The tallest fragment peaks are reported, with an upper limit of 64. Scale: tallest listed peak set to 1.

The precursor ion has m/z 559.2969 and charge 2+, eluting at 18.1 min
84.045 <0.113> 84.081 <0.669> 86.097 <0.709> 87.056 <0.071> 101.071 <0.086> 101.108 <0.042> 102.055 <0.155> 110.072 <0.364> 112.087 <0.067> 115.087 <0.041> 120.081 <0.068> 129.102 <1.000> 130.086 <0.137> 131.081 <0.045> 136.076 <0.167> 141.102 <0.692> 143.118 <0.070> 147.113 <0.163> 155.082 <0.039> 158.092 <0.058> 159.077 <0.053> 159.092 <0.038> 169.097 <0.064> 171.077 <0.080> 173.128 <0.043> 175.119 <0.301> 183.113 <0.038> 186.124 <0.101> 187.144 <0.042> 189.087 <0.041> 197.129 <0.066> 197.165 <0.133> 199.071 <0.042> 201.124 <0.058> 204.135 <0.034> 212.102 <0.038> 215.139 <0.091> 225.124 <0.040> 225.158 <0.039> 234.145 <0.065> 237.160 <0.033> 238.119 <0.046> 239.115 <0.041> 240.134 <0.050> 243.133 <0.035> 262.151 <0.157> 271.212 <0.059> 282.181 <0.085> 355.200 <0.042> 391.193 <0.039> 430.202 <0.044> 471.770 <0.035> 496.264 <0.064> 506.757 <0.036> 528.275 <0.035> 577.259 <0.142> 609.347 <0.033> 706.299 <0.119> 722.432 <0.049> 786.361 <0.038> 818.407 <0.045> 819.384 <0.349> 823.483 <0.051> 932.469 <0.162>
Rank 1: (+57.02)-KLLEGEESR [low, 50%]; alternatively K(+57.02)LLEGEESR [low, 40%]
Precursor neutral mass: 1116.579 Da
Assigned peaks (best match): immonium E-H2O at 84.045; immonium K-NH3 at 84.081; immonium L/I at 86.097; immonium K at 101.108; immonium E at 102.055; immonium R-NH3 at 112.087; y1-NH3 at 158.092; y1 at 175.119; b1 at 186.124; y2 at 262.151; a2 at 271.212; b2-NH3 at 282.181; b6-H2O²⁺ at 355.200; y3 at 391.193; y5 at 577.259; y6 at 706.299; y7 at 819.384; y8 at 932.469

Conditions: Sample species: Homo sapiens. Recorded for this sample: strain: HBLAK; material: cultured cells; genotype: empty vector control; health: benign urothelial; medium: CnT-Prime epithelial culture medium. Enzyme used for proteolysis: trypsin. Spectra were acquired by HCD fragmentation; the instrument was Q Exactive.